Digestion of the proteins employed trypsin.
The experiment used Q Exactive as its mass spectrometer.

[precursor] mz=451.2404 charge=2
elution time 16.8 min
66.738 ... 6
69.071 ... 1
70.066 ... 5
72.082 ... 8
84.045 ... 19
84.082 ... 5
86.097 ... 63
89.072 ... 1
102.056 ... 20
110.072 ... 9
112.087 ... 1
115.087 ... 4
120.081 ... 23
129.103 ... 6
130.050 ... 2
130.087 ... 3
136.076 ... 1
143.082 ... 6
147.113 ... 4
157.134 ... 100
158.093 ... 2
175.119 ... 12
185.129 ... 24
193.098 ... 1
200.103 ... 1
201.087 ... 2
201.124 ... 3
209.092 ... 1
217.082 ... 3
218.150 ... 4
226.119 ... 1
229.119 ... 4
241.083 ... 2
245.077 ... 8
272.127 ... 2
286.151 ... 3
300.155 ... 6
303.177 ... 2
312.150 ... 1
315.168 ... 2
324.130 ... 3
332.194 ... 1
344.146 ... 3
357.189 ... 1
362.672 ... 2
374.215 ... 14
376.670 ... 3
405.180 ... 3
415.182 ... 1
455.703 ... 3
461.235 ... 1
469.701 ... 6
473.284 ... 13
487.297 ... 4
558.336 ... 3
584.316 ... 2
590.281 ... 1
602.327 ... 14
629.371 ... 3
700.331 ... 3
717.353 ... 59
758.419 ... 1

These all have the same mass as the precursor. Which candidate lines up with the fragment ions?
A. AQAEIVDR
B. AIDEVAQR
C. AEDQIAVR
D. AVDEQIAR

AIDEVAQR (B). Match counts for b and y ions: 2 for A, 8 for B, 2 for C and 3 for D.

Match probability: 99%
What each peak is: 175.119 y1; 303.177 y2; 374.215 y3; 473.284 y4; 602.327 y5; 717.353 y6; 185.129 b2; 300.155 b3; 158.093 y1-NH3; 286.151 y2-NH3; 357.189 y3-NH3; 584.316 y5-H2O; 700.331 y6-NH3; 157.134 a2; 200.103 AQ internal; 201.124 ID-CO internal; 217.082 DE-CO internal; 229.119 ID internal; 245.077 DE internal; 344.146 DEV internal; 415.182 DEVA internal; 72.082 imm V; 84.045 imm E-H2O; 86.097 imm L/I; 102.056 imm E; 112.087 imm R-NH3
Likely also present: GEHVDRDEFEEENAK/4 at m/z 451.70, with 147.113 y1; 218.150 y2; 324.130 b3; 332.194 y3; 461.235 y4; 590.281 y5